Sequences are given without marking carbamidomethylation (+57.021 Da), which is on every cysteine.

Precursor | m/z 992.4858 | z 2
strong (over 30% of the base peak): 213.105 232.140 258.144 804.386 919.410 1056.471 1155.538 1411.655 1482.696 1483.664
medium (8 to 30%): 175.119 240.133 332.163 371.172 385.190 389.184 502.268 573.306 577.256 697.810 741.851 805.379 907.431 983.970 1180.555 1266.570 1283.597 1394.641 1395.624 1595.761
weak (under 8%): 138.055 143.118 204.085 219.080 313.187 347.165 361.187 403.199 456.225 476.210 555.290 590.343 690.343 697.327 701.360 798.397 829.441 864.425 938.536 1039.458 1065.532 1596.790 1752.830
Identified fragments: 175.119 y1+ +R | 232.140 y2+ +G | 347.165 y3+ +D | 476.210 y4+ +E | 577.256 y5+ +T | 690.343 y6+ +L | 804.386 y7+ +N | 919.410 y8+ +D | 1056.471 y9+ +H | 1155.538 y10+ +V | 1283.597 y11+ +Q | 1411.655 y12+ +Q | 1482.696 y13+ +A | 741.851 y13++ | 1595.761 y14+ +L | 798.397 y14++ | 907.431 y16++ +SM | 258.144 b3+ +AVS | 389.184 b4+ +M | 502.268 b5+ +L | 573.306 b6+ +A | 701.360 b7+ +Q | 1752.830 b16+ | 1266.570 y11-NH3+ | 1394.641 y12-NH3+ | 697.327 y12-H2O++ | 697.810 y12-NH3++ | 240.133 b3-H2O+ | 371.172 b4-H2O+ | 555.290 b6-H2O+ | 143.118 a2+ | 361.187 a4+ | 983.970 precursor-NH3++ | 219.080 SM internal | 313.187 LAQ internal | 332.163 SML internal | 403.199 SMLA internal
Possible sequences:
#1 AVSMLAQQVHDNLTEDGR - very strong
Calculated monoisotopic mass: 1982.9480 Da
Error: +4.6 ppm
Bonds covered: 16 of 17
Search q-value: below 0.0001
Organism: Dreissena polymorpha
Residues the ladder does not order: A1-V2

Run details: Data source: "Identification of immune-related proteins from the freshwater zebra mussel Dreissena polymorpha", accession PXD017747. The sample originates from Dreissena polymorpha. The proteins had been digested by trypsin. The data come from Q Exactive HF.